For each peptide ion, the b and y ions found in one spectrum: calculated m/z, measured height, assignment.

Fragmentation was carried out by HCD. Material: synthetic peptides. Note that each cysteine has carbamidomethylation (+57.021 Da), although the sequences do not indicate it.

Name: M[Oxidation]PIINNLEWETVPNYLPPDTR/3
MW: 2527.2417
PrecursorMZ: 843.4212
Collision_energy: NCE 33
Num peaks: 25
175.119 189 y1
245.095 26 b2
276.167 504 y2
293.153 40 y5²⁺
358.180 74 b3
391.194 41 y3
471.264 56 b4
488.246 87 y4
488.248 87 y8²⁺
536.775 60 y9²⁺
585.299 633 y5
585.307 633 b5
586.309 186 y10²⁺
698.383 100 y6
699.349 70 b6
812.433 106 b7
861.446 93 y7
941.476 410 b8
975.489 78 y8
1029.500 17 y17²⁺
1072.542 999 y9
1127.555 66 b9
1171.611 17 y10
1256.598 25 b10
1272.658 33 y11

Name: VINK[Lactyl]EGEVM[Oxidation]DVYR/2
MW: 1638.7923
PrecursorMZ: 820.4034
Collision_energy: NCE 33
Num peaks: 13
175.119 760 y1
213.160 330 b2
327.203 164 b3
338.182 251 y2
437.251 309 y3
527.319 139 b4
552.278 160 y4
699.313 228 y5
798.381 245 y6
984.445 999 y8
1113.488 722 y9
1313.604 233 y10
1427.647 414 y11

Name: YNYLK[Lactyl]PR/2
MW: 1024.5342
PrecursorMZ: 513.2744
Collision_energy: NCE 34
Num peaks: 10
175.119 181 y1
272.172 391 y2
278.114 495 b2
293.190 6 y4²⁺
374.721 13 y5²⁺
441.177 88 b3
472.288 652 y3
585.372 680 y4
748.435 999 y5
862.478 424 y6